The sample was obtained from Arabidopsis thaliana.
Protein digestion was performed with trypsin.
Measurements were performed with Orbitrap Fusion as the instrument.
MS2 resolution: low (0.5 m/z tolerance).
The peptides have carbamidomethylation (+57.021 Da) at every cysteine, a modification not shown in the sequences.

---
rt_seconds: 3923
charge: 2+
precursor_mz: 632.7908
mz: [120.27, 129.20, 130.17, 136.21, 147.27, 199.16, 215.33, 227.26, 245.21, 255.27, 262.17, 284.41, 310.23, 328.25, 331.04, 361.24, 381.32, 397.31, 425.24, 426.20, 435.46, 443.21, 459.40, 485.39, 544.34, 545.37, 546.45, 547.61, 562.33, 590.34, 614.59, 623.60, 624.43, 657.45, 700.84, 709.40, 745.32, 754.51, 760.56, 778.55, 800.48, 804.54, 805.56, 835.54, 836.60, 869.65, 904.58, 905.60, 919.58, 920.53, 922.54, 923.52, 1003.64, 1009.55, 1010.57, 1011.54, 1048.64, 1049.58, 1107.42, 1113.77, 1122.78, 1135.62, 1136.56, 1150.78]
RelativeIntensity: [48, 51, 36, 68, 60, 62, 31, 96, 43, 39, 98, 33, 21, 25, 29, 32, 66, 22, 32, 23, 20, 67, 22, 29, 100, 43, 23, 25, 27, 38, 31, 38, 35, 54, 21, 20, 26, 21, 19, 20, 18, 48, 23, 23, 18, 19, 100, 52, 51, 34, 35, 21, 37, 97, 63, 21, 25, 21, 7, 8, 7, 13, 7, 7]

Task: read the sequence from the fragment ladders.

The uncharged mass of the precursor at m/z 632.7908 (2+) is 1263.567 Da.

For the y series, read from the C-terminus and start from water plus a proton (19.018):
y1 147.27: +128.25 = K/Q
y3 381.32: +234.05 = a gap that may be A + Y, or F + S, or H + P, or M(+15.99) + S (this step gives no order)
y4 544.34: +163.02 = Y
y5 657.45: +113.11 = L/I
y6 804.54: +147.09 = F
y7 919.58: +115.04 = D
y8 1048.64: +129.06 = E
y9 1135.62: +86.98 = S
MH+ - last y ion: 128.95 = E

Reading, N- to C-terminus: ESEDFLY(234.05 Da)(K/Q) (unresolved stretches are given as masses). L = Leu or Ile.

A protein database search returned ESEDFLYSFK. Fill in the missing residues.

234.05 Da is SF, whose residues add up to 234.100.
The whole peptide comes to 1263.566 Da, against 1263.567 measured.

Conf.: 99%
Annotation: 544.34 y4, 136.21 immonium Y, 443.21 b4-18, 381.32 y3, 199.16 b2-18, 147.27 y1, 657.45 y5, 919.58 y7, 129.20 y1-18, 804.54 y6, 120.27 immonium F, 545.37 y4+i, 623.60 precursor-18^2, 590.34 b5-18, 920.53 y7+i, 1048.64 y8, 328.25 b3-18, 805.56 y6+i, 1049.58 y8+i, 1135.62 y9, 1136.56 y9+i